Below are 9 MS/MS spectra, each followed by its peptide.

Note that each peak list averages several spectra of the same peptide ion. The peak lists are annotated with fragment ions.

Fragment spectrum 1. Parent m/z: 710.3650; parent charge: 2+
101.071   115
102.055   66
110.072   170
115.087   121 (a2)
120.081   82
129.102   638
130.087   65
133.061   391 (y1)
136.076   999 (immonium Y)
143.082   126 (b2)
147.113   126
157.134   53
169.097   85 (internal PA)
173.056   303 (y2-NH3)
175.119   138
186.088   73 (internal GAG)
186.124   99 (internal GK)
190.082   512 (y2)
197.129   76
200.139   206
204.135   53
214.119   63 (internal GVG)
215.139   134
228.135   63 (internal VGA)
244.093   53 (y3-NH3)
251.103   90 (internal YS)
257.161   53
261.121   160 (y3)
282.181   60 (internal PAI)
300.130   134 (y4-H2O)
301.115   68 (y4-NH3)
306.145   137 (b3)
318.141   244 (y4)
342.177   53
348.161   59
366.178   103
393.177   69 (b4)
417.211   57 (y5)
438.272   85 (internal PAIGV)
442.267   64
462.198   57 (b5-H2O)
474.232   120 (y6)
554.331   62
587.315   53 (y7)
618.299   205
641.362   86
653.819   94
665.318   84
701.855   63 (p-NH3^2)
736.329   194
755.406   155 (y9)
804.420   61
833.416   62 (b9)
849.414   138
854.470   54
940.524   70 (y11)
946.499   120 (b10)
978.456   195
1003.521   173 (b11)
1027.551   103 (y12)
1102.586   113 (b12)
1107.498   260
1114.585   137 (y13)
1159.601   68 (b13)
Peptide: AAYSSGKPAIGVGAGN, probability 99%

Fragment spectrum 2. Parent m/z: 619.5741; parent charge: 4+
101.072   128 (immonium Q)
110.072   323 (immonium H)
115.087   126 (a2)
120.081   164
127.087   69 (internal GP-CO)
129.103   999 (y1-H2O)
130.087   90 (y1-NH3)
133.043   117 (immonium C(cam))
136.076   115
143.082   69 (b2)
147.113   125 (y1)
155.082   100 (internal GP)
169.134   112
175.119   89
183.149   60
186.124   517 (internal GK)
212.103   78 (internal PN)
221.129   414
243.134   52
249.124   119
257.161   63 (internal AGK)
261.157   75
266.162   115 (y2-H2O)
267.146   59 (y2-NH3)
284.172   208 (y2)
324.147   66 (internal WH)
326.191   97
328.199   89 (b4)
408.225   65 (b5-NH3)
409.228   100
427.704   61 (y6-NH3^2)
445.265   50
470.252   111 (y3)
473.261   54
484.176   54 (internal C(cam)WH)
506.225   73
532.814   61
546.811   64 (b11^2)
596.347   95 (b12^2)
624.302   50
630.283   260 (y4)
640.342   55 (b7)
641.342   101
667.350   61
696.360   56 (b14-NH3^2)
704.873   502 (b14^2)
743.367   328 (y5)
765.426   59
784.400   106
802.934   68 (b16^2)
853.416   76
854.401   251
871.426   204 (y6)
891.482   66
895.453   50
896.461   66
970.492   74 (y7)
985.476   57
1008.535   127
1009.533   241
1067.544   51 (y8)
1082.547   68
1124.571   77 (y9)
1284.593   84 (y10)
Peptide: AAGKPTNKPNLVC(cam)GPVQIC(cam)WHK, probability 99%

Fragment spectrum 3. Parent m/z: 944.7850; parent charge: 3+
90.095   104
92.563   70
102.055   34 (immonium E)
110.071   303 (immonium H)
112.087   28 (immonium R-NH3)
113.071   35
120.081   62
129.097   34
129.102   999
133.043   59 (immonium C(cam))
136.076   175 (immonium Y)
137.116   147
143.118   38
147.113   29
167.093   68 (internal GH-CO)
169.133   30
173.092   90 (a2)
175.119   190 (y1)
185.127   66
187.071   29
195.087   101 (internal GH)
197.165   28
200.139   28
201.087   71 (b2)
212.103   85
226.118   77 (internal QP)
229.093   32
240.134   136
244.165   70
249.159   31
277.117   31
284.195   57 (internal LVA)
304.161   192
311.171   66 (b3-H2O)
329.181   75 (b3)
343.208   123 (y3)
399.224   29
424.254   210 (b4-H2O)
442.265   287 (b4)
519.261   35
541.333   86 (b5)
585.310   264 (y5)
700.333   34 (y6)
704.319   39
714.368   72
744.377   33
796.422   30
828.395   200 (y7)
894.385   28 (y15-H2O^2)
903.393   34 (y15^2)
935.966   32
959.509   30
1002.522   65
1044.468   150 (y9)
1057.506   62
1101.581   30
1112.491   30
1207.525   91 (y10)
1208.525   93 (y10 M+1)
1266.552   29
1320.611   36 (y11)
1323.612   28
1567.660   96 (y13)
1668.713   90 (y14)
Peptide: AEKLVAMGGIGHTSC(cam)LYTDQDNQPAR, probability 99%

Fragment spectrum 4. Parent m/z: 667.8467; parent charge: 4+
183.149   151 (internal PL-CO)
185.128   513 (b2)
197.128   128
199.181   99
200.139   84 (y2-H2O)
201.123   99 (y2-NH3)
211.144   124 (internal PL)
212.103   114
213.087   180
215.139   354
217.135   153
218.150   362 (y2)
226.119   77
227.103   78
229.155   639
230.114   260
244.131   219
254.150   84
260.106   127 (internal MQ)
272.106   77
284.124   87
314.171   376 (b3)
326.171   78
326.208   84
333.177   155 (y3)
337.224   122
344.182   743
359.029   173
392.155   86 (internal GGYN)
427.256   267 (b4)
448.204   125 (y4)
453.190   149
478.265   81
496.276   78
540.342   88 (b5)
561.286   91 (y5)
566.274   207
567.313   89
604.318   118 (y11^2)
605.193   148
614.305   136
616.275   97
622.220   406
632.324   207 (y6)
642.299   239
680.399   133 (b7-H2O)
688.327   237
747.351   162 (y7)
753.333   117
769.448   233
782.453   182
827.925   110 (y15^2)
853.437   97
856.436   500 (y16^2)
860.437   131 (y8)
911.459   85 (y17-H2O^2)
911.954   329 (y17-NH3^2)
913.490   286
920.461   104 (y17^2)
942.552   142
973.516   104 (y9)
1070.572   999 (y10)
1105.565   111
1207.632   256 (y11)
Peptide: AIELLGTMQGGYNIHPLIDALDDAK, probability 99%

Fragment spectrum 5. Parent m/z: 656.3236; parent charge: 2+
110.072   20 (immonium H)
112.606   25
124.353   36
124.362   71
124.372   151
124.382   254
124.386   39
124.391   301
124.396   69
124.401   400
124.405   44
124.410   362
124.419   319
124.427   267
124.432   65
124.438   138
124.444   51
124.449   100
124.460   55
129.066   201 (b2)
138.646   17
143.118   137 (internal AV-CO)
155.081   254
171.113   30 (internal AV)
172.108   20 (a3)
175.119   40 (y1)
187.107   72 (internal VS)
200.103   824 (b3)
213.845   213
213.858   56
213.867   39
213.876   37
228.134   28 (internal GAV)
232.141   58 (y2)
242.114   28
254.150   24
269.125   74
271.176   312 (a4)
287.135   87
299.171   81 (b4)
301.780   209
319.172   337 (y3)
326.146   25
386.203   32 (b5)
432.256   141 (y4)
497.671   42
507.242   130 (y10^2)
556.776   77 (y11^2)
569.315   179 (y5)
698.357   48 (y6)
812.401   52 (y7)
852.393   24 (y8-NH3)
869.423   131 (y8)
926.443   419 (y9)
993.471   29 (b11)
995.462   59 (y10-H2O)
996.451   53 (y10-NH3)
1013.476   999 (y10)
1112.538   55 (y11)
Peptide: AGAVSGGNEHISGR, probability 99%

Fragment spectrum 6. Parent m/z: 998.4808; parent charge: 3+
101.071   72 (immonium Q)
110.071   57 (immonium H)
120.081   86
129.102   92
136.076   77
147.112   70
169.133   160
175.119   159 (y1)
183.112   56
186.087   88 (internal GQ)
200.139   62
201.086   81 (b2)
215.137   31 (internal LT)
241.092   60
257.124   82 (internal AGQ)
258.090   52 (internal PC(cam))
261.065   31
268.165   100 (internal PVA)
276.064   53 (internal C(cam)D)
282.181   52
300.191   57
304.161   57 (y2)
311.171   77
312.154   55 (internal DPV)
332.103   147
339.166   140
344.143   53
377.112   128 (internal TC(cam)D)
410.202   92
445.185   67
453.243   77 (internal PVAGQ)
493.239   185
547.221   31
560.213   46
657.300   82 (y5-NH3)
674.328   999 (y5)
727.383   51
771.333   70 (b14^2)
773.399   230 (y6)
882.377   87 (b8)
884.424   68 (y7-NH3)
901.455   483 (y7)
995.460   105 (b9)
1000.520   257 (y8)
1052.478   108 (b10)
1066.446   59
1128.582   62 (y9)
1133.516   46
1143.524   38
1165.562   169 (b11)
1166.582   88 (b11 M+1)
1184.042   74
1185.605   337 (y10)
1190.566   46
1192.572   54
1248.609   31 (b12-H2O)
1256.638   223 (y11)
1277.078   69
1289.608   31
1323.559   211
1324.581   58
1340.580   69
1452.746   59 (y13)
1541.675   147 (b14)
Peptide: AEIGMEHNLGLTC(cam)DPVAGQVQVPC(cam)IER, probability 99%

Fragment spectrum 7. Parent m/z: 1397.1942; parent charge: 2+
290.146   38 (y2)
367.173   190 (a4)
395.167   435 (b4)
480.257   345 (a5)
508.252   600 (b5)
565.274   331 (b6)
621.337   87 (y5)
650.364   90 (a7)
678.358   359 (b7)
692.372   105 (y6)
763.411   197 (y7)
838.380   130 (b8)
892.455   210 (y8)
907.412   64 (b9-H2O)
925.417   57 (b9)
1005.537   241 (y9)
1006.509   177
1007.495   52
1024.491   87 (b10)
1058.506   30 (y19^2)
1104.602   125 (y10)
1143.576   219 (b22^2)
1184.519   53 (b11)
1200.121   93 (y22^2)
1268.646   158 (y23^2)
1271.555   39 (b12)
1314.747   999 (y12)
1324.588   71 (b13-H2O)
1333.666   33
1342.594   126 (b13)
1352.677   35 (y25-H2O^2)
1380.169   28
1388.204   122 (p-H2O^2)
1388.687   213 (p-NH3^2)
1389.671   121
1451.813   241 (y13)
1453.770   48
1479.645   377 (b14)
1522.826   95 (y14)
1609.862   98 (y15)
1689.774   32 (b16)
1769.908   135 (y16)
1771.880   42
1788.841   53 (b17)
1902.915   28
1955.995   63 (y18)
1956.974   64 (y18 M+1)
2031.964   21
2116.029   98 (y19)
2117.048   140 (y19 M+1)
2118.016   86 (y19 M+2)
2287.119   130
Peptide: AGEHIGIC(cam)SVC(cam)SAHPLVIEAALAFDR, probability 99%

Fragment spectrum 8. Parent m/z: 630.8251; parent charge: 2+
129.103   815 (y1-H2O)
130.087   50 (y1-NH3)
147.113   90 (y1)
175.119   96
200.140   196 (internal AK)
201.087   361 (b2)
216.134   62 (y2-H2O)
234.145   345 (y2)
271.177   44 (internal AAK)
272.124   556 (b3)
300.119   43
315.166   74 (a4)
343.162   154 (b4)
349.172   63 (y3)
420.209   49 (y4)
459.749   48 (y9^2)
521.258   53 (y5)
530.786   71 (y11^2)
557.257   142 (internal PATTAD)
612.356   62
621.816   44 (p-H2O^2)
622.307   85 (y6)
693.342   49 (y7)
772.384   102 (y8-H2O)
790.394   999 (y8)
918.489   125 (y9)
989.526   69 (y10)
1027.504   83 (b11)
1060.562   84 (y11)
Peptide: AEAAKPATTADSK, probability 99%

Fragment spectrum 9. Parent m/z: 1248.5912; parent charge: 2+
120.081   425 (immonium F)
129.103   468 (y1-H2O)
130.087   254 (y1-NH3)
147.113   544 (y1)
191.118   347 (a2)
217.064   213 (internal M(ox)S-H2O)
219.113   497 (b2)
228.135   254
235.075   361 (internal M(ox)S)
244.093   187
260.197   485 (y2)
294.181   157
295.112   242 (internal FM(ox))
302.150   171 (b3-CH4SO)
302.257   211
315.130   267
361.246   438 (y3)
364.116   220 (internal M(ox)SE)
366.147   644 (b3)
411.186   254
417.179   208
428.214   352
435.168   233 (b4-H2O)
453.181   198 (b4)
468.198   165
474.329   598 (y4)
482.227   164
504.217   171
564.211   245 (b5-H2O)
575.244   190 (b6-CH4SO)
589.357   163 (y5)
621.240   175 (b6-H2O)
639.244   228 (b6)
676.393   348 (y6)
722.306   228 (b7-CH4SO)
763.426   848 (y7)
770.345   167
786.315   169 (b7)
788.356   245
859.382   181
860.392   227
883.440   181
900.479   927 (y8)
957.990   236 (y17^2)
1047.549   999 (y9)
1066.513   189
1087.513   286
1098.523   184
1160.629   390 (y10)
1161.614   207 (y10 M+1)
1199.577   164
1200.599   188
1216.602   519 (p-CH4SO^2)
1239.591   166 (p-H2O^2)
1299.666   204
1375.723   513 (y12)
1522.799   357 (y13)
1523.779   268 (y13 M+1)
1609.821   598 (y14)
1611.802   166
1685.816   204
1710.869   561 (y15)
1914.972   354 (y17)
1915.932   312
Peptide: AFM(ox)SEGFTSFSQIFHSSDLTIK, probability 99%

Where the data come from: The sample comes from Escherichia coli. Fragmentation | HCD.